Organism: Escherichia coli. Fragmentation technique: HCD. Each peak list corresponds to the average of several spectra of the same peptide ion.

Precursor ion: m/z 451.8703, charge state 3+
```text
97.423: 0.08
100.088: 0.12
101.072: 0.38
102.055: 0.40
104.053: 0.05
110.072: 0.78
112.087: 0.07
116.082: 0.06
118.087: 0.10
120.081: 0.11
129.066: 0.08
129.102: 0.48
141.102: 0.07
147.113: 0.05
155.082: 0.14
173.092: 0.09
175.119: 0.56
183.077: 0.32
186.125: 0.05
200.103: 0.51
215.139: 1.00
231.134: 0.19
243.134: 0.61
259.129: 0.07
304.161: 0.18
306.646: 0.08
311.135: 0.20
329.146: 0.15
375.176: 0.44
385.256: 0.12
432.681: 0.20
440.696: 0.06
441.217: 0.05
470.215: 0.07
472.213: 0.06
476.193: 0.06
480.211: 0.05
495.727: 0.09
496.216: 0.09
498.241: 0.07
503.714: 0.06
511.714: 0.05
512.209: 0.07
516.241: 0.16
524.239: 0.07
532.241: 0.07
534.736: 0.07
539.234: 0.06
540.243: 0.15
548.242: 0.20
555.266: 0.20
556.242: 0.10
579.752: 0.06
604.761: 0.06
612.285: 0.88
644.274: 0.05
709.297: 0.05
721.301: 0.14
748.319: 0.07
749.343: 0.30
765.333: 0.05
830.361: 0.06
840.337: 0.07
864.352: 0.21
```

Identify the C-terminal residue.
Arginine, R.

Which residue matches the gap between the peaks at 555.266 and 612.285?
Subtraction gives 57.019, which matches the residue mass of glycine (G) (57.021).

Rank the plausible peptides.
#1 IEAQM[+31.9898]HGGGHER	confident, 99%

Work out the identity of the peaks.
* 215.139 = a2
* 612.285 = y6
* 110.072 = Imm-H
* 243.134 = b2
* 175.119 = y1
* 200.103 = AQ internal
* 375.176 = y7++
* 102.055 = Imm-E
* 101.072 = Imm-Q
* 749.343 = y7
* 555.266 = y5
* 311.135 = EAQ-H2O internal
* 304.161 = y2
* 329.146 = EAQ internal
* 556.242 = y10++
* 306.646 = y6++
* 512.209 = y9-NH3++
* 112.087 = Imm-R-NH3
* 498.241 = y4
* 441.217 = y3
* 511.714 = y9-H2O++
* 104.053 = Imm-M

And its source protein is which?
Cysteine desulfurase IscS (iscS, P0A6B7), residues 226 to 237.

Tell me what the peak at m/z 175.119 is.
What appears at m/z 175.119 is y1, namely the last residue (R), charge 1+.

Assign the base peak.
m/z 215.139 is a2: the first 2 residues (IE), charge 1+, minus CO.